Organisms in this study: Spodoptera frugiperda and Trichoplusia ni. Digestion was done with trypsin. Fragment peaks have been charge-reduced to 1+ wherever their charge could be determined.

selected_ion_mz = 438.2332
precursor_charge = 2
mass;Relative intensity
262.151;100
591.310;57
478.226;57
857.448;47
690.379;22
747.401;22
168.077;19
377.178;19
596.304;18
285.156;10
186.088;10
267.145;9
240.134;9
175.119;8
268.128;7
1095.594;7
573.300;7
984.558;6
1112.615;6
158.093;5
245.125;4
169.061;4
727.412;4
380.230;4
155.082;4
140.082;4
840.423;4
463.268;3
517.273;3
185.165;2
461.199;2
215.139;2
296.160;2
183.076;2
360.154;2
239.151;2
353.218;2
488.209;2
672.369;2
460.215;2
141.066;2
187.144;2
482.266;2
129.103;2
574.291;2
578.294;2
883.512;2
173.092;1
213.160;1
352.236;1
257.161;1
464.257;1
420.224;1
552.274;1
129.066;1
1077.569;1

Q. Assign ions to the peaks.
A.
175.119 → y1
262.151 → y2
377.178 → y3
478.226 → y4
591.310 → y5
296.160 → y5²⁺
690.379 → y6
747.401 → y7
186.088 → b2
285.156 → b3
245.125 → y2-NH3
360.154 → y3-NH3
460.215 → y4-H2O
461.199 → y4-NH3
573.300 → y5-H2O
672.369 → y6-H2O
168.077 → b2-H2O
169.061 → b2-NH3
267.145 → b3-H2O
268.128 → b3-NH3
380.230 → b4-H2O
482.266 → b5-NH3
596.304 → b6-H2O
158.093 → a2
257.161 → a3
185.165 → internal VL-CO
187.144 → internal LT-CO
213.160 → internal VL
215.139 → internal LT

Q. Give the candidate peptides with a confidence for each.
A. QGVLTN[Deamidated]SR
Assignment confidence: 99%
Next best: -

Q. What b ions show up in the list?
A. b2 and b3.

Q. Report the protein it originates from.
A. Small ribosomal subunit protein eS6 (RpS6, Q95V32, Spodoptera frugiperda), residues 65 to 72 (other genes whose proteins hold it: 2).